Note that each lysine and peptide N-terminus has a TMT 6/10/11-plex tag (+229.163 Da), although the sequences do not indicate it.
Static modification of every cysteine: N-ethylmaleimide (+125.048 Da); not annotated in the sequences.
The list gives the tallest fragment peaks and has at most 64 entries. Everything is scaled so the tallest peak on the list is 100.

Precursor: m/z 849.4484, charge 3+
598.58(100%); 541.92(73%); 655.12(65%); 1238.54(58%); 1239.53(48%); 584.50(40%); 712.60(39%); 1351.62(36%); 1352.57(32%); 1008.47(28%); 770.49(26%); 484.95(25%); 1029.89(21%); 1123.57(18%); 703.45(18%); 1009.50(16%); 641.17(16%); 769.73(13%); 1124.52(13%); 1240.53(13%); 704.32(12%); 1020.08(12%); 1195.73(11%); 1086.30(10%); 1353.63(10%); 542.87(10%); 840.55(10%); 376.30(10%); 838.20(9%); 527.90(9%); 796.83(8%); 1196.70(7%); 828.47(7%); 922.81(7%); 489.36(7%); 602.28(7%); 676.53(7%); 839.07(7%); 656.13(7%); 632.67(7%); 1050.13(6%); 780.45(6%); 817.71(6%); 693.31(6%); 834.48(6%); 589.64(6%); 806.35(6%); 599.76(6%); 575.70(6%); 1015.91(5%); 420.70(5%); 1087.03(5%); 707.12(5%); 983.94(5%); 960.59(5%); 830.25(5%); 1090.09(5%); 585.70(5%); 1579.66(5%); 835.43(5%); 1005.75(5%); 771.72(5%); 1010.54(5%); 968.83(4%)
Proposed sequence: GAMITHQNIIN[Deamidated]DCSGFIK
Confidence in the match: fairly high, 95%
Modified residues: deamidation on N11
Molecular formula: C106[13C]8H182N26[15N]2O33S2
Precursor mass error: +6.2 ppm
Cleavages seen: 12 of 17
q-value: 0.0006
Protein: Long-chain-fatty-acid--CoA ligase 1 (Acsl1, P41216)
Location: 286-303
Precursor neutral mass: 2545.323 Da
Stretches of unproven order: G1-I4, T5-H6, G15-F16
Fragment ions: b9++ 598.58; b8++ 541.92; b10++ 655.12; y8+ 1238.54; y8+ M+1 1239.53; b11++ 712.60; y9+ 1351.62; y9+ M+1 1352.57; y6+ 1008.47; b7++ 484.95; y15++ or b16++ 1029.89; y7+ 1123.57; b5+ or b11-H2O++ 703.45; y6+ M+1 1009.50; b12++ 769.73; y7+ M+1 1124.52; b9+ 1195.73; b17++ or y16-H2O++ 1086.30; b6+ 840.55; y1+ 376.30; b9+ M+1 1196.70; y2+ 489.36; b4+ 602.28; y5+ 780.45; y4+ 693.31; b6++ 420.70

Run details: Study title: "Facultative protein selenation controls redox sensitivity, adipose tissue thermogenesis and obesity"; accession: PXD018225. Organism of origin: Mus musculus. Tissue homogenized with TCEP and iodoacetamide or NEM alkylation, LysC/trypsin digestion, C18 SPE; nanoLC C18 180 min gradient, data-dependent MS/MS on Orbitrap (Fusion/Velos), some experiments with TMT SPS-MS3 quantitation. Digestion protease: trypsin. Instrument and fragmentation method: LTQ Orbitrap Velos, CID. Fragment tolerance: 0.5 m/z.